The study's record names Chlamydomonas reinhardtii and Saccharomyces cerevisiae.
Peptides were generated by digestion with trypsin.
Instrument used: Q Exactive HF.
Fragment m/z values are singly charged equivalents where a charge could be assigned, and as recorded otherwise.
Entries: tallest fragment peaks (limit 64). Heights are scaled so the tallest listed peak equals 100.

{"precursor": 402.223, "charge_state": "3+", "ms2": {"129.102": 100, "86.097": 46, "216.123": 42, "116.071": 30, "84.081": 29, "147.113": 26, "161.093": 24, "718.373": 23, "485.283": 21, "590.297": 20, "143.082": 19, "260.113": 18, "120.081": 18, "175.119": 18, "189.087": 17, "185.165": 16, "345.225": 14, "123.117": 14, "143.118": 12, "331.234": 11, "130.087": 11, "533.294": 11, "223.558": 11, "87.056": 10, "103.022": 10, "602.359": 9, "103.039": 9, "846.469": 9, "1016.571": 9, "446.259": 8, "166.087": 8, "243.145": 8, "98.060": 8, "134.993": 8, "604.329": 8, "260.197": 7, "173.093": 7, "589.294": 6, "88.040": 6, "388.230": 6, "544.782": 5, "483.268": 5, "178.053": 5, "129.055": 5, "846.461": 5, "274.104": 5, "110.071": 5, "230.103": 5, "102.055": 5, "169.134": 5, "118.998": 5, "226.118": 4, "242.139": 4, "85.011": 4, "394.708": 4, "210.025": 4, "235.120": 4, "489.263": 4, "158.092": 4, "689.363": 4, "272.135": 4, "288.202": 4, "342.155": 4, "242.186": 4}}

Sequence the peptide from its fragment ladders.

A precursor at m/z 402.223 with charge 3+ means a neutral mass of 1203.647 Da.

Beginning at water plus a proton (19.018), read the y ions from the C-terminus:
y1 147.113: +128.095 = K
y2 260.197: +113.084 = L/I
y3 331.234: +71.037 = A
y4 446.259: +115.025 = D
y5 533.294: +87.035 = S
y6 604.329: +71.035 = A
y7 718.373: +114.044 = N
y8 846.469: +128.096 = K
y10 1016.571: +170.102 = tentatively A + V, or G + L/I, order unknown
From the last y ion to the whole peptide (MH+): 188.08 = tentatively S + T, order unknown

Combined: <gap 188.08><gap 170.102>KNASDALK. These steps give only the mass of each gap. Read L as L or I.

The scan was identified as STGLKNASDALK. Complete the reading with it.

ST weighs 188.080, for the gap of 188.08.
GL weighs 170.106, for the gap of 170.102.
Peptide mass: 1203.646 Da (calculated).

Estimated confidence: secure, 99%
Annotation: 129.102 y1-H2O, 86.097 immonium L/I, 84.081 immonium K-NH3, 147.113 y1, 161.093 a2, 718.373 y7, 189.087 b2, 331.234 y3, 130.087 y1-NH3, 533.294 y5, 87.056 immonium N, 846.469 y8, 1016.571 y10, 446.259 y4, 604.329 y6, 260.197 y2, 88.040 immonium D, 274.104 int(ASD), 242.186 y2-H2O